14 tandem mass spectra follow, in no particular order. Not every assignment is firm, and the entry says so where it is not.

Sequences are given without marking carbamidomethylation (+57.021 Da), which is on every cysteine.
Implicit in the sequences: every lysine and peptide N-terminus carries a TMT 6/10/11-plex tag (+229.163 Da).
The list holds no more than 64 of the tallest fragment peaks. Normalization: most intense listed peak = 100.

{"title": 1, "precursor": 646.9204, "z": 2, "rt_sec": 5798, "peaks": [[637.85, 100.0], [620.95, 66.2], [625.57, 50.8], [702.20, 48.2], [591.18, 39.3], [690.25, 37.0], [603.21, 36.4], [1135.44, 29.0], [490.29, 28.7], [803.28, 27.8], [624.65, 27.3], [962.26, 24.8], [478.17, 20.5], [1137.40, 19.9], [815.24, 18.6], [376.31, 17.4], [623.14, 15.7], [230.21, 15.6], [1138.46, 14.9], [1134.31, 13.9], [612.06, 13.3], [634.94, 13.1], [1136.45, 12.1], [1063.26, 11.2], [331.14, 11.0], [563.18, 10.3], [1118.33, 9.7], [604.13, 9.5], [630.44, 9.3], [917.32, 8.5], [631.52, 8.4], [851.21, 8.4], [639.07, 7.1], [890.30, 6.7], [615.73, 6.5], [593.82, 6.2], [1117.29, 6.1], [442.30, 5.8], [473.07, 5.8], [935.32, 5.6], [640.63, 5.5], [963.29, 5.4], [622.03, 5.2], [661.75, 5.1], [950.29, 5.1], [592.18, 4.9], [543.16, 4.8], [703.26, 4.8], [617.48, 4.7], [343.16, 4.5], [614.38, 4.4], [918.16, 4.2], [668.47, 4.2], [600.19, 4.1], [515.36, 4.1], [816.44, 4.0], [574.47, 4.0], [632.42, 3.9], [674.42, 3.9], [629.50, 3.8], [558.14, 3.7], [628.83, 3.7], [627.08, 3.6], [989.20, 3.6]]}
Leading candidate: TFIVLNK, probability 0.85
Matched intensity: 50%
Measured neutral mass: 1291.826 Da
Peak assignments:
b1	331.14
y1	376.31
y2-NH3	473.07
b2	478.17
y2	490.29
a3	563.18
b3	591.18
b3 isotope	592.18
y3	603.21
y3 isotope	604.13
p-H2O++	637.85
b4	690.25
y4	702.20
y4 isotope	703.26
b5	803.28
y5	815.24
y5 isotope	816.44
b6	917.32
b6 isotope	918.16
y6	962.26
y6 isotope	963.29

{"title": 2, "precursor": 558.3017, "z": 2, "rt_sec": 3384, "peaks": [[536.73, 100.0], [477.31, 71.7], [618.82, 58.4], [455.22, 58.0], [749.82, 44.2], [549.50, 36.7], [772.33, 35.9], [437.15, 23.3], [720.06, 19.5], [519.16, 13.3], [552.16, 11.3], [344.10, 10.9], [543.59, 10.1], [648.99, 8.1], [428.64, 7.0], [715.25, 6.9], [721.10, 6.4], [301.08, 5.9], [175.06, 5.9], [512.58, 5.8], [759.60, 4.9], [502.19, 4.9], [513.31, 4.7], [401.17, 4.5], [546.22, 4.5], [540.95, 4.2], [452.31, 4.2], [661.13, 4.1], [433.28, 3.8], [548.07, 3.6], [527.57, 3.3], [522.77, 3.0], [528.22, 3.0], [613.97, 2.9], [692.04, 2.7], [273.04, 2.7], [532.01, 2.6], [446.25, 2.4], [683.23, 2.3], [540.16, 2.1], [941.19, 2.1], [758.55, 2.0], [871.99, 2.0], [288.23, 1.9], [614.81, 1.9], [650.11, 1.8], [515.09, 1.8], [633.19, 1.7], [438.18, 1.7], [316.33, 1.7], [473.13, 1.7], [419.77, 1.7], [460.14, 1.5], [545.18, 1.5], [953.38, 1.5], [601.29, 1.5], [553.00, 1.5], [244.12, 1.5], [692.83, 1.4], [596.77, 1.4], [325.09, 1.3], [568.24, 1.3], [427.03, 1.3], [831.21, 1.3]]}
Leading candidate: no reliable match
Measured neutral mass: 1114.589 Da

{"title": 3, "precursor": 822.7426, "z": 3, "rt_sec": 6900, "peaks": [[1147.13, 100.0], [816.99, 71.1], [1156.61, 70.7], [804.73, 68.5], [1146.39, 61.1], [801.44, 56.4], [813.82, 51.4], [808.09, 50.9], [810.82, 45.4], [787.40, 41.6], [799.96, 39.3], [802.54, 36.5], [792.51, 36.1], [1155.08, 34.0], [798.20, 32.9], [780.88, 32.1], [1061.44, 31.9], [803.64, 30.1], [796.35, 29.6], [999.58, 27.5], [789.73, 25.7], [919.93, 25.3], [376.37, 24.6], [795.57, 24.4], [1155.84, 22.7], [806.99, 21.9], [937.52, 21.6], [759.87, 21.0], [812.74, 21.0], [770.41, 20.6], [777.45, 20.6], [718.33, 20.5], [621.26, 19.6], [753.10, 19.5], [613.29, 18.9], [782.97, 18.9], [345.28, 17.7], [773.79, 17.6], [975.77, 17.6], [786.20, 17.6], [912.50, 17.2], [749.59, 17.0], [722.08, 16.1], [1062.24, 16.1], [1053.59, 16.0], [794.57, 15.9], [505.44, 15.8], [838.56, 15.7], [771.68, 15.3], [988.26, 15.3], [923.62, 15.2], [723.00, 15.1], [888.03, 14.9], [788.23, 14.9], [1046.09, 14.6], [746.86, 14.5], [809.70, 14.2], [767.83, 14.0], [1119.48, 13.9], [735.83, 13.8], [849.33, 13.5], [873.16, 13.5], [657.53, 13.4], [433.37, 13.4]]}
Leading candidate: no peptide assigned
Measured neutral mass: 2465.206 Da

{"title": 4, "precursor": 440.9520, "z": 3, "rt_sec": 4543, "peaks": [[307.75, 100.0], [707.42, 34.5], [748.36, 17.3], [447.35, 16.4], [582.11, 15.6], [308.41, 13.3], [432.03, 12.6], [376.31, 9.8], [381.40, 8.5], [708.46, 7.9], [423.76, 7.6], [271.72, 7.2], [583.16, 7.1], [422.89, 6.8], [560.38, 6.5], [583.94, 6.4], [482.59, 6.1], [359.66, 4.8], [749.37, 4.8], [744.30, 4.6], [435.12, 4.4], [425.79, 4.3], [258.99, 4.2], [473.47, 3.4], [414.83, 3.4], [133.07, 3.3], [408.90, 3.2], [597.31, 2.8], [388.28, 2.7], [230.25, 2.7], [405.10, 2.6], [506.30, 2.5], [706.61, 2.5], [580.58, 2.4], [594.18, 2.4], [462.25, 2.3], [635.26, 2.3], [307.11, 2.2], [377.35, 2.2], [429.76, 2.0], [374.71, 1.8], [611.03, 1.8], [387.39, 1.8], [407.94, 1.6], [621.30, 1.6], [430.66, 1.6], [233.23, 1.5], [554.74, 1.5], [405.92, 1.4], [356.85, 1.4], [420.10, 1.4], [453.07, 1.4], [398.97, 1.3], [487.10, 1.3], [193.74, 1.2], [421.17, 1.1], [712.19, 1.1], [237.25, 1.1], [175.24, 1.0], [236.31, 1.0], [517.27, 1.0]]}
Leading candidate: RLDFLAK, probability 0.80
Measured neutral mass: 1319.834 Da
Peak assignments:
b3++	307.75
y1	376.31
y1 isotope	377.35
b4++	381.40
y2	447.35
b6++	473.47
y3	560.38
b3-NH3	597.31
y4	707.42
y4 isotope	708.46

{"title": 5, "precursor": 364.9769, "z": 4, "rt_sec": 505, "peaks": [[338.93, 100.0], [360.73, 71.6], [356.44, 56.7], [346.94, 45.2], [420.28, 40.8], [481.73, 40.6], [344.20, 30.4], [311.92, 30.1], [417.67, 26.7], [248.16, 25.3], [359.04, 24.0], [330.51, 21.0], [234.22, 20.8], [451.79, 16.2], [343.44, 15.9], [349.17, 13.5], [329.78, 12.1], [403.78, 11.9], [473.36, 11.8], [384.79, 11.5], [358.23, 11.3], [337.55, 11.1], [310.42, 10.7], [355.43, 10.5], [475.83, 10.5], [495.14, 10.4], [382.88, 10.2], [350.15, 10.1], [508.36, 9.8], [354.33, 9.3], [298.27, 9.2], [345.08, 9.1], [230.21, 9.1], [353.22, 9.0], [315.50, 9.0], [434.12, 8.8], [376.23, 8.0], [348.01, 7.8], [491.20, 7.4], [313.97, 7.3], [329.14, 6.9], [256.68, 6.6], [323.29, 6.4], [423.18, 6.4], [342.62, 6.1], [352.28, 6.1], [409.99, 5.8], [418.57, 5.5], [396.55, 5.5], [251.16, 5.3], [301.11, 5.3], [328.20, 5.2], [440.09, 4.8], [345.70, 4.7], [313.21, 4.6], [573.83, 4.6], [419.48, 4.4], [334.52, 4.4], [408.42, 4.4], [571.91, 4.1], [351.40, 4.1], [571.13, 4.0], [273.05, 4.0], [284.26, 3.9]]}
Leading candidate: no peptide assigned
Measured neutral mass: 1455.878 Da

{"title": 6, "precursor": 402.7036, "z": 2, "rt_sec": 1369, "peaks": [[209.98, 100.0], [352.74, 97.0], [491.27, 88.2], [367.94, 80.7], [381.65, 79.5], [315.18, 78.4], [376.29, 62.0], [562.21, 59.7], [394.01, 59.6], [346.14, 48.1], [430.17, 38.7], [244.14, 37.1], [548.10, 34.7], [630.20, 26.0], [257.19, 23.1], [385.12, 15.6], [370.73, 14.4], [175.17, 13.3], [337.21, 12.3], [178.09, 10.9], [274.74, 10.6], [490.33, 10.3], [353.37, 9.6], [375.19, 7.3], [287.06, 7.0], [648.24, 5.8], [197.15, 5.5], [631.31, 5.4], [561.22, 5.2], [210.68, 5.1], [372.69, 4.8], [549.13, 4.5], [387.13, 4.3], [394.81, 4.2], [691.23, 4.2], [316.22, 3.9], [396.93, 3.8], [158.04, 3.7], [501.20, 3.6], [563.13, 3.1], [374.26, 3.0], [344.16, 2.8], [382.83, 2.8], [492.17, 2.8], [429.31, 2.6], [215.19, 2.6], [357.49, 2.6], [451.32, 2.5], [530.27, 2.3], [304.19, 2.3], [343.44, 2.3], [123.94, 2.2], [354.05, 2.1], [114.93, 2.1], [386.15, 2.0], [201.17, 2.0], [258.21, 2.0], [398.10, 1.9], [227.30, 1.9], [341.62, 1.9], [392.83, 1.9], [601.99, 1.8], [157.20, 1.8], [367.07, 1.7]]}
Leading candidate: no peptide assigned
Measured neutral mass: 803.393 Da

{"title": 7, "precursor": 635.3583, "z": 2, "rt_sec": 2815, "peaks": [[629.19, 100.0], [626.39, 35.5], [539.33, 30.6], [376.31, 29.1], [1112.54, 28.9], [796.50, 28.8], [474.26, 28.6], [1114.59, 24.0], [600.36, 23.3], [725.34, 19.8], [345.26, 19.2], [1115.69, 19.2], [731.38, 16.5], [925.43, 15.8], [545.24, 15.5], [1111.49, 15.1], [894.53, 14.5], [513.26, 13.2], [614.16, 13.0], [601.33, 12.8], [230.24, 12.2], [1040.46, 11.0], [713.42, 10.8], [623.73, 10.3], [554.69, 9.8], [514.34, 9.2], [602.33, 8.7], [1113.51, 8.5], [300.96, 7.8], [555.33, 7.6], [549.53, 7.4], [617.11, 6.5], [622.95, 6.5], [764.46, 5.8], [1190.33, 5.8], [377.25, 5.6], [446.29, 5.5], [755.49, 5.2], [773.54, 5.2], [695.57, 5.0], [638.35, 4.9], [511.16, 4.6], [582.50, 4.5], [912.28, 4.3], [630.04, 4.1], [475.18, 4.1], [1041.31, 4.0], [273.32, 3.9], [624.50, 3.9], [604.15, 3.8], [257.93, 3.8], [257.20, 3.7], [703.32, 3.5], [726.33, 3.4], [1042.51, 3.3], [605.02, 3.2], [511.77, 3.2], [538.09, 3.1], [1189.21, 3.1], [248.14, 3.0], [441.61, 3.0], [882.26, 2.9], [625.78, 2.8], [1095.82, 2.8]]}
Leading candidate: DEASVYK, probability 0.90
Matched intensity: 39%
Species: Mus musculus
Measured neutral mass: 1268.702 Da
Peak assignments:
b1	345.26
y1	376.31
y1 isotope	377.25
a2	446.29
b2	474.26
b2 isotope	475.18
y2	539.33
b3	545.24
p-H2O++	626.39
y3	638.35
b5-H2O	713.42
y4	725.34
y4 isotope	726.33
b5	731.38
y5	796.50
b6	894.53
y6	925.43

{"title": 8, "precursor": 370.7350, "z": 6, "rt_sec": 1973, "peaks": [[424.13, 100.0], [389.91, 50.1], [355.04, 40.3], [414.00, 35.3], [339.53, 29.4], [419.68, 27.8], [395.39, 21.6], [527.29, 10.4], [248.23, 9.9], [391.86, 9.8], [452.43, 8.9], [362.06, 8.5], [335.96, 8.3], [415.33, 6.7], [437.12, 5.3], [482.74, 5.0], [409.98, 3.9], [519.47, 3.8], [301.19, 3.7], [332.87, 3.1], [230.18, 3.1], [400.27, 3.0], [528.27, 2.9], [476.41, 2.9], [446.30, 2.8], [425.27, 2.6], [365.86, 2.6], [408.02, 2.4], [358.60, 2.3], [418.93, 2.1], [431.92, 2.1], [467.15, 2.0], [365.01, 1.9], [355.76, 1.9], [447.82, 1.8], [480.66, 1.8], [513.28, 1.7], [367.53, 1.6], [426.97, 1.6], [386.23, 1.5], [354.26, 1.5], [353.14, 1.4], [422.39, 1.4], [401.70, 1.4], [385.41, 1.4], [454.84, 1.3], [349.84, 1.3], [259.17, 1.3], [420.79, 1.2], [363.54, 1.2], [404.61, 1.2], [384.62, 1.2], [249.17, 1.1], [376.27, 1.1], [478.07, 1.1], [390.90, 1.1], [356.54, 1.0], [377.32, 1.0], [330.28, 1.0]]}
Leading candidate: unidentified
Measured neutral mass: 2218.366 Da

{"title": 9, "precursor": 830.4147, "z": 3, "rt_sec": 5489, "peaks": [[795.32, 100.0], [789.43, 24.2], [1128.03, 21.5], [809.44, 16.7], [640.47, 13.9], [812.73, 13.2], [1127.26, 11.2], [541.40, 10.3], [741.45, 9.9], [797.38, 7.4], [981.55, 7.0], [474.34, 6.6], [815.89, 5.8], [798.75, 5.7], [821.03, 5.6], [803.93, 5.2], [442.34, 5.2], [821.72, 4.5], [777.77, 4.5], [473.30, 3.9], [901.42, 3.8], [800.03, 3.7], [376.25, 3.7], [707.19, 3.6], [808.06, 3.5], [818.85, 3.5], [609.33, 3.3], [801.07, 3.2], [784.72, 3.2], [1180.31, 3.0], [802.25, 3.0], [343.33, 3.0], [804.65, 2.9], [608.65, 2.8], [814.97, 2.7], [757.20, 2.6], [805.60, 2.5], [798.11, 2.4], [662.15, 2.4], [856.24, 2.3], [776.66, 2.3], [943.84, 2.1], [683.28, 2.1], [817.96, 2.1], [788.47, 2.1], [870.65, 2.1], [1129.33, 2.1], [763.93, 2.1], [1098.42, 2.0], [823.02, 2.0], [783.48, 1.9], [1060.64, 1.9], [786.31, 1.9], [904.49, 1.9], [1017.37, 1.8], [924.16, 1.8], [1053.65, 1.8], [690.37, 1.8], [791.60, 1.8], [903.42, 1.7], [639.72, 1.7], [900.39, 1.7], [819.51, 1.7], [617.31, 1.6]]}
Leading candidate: not identified
Measured neutral mass: 2488.222 Da

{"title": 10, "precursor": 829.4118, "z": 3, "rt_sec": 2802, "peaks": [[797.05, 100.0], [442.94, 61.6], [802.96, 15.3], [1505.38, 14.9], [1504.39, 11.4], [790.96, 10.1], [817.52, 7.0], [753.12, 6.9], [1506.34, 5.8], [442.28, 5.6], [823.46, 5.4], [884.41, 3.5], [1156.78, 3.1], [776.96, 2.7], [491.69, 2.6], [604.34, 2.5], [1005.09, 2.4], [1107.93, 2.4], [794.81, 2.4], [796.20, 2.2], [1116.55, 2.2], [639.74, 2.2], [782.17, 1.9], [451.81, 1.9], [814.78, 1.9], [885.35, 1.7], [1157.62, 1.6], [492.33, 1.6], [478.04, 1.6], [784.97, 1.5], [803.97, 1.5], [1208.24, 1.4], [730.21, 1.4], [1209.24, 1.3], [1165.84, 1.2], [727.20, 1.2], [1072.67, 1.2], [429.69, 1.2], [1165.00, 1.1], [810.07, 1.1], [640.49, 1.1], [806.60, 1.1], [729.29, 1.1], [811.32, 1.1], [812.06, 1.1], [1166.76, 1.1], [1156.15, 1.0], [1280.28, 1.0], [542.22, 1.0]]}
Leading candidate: ITKT[+79.9663]PQASTYSYETSDR, probability 0.30
Measured neutral mass: 2485.214 Da
Peak assignments:
b4-H3PO4++	442.94
b6++	604.34
y14-H3PO4++	794.81
p-H3PO4+++	797.05
p-H2O+++	823.46
b4-H3PO4	884.41
b4-H3PO4 isotope	885.35
b13++	1005.09
b16-H3PO4++	1107.93
b16++	1156.78
y13	1504.39

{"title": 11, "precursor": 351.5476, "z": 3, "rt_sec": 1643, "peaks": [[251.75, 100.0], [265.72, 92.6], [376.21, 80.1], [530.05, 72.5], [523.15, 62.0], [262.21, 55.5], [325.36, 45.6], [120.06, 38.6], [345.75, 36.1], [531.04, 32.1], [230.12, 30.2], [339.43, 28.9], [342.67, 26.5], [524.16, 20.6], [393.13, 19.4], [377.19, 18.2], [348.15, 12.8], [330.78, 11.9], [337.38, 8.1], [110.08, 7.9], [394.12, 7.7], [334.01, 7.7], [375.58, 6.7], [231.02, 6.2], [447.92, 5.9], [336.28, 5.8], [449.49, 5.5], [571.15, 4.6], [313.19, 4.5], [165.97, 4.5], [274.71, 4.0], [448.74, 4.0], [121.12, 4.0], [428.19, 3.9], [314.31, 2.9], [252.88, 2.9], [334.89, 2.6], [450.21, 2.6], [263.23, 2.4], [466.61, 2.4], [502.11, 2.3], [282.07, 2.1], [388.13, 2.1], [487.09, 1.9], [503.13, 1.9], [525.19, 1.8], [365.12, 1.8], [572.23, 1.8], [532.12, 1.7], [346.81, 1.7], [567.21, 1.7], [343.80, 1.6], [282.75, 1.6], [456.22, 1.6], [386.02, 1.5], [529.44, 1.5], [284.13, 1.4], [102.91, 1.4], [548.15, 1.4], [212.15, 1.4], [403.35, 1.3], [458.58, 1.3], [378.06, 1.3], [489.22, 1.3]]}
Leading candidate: unidentified
Measured neutral mass: 1051.621 Da

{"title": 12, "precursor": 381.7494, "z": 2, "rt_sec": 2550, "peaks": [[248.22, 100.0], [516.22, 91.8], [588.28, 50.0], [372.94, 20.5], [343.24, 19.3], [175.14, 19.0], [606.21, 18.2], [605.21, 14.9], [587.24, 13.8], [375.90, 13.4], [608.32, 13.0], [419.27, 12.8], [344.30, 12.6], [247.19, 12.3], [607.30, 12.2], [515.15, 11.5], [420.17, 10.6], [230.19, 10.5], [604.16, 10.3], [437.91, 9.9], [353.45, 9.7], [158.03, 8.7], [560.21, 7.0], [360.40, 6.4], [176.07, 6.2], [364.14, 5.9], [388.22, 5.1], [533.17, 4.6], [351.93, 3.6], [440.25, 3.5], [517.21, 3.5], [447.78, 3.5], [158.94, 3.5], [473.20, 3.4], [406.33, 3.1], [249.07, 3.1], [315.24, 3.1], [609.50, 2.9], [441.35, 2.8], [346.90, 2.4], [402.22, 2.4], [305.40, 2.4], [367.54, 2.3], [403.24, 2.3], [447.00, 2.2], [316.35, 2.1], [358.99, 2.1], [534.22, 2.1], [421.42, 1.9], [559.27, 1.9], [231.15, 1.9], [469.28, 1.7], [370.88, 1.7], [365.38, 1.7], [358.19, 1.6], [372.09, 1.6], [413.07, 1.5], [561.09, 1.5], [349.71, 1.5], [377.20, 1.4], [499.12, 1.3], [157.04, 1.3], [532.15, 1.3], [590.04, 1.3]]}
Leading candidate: no confident match
Measured neutral mass: 761.484 Da

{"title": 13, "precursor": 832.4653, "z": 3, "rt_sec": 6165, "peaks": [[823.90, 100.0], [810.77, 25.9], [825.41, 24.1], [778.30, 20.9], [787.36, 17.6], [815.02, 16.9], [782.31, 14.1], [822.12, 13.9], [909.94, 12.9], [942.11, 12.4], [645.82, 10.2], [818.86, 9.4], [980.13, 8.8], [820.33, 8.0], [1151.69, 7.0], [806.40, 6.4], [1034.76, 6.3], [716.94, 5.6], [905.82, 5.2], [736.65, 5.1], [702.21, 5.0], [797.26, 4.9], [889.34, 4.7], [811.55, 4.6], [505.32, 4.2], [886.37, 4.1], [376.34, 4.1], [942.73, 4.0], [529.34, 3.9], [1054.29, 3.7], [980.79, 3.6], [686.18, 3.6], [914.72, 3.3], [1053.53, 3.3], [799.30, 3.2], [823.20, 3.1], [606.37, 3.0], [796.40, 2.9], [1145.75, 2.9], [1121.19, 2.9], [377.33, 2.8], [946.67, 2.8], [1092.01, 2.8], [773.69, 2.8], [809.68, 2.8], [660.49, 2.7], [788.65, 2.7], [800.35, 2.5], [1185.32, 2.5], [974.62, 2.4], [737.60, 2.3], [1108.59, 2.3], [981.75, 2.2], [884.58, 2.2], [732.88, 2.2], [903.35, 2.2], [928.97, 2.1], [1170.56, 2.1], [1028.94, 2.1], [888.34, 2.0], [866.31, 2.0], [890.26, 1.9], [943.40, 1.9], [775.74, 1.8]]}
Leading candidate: none found
Measured neutral mass: 2494.374 Da

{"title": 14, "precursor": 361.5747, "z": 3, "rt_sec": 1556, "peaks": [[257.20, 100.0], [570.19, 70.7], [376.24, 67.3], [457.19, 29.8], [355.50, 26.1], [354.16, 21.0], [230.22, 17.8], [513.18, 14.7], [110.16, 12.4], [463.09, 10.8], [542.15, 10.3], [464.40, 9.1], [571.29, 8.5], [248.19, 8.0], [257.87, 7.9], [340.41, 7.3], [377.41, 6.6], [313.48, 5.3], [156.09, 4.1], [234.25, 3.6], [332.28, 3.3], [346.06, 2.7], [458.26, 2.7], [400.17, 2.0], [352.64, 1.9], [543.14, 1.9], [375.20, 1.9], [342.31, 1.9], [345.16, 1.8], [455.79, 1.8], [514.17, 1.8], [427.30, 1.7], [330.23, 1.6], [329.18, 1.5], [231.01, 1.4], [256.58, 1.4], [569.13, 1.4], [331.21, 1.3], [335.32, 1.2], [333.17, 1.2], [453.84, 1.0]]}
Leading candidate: unidentified
Measured neutral mass: 1081.702 Da

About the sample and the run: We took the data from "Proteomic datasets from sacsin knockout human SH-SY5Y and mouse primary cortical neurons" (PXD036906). The sample was taken from Mus musculus. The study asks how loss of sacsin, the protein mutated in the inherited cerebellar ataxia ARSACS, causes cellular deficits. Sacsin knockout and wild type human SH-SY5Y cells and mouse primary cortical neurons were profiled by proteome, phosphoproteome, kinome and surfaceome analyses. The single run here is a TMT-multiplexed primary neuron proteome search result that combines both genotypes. Digestion was done with trypsin. Fragmentation: CID. Expect fragment mass errors of up to 0.5 m/z.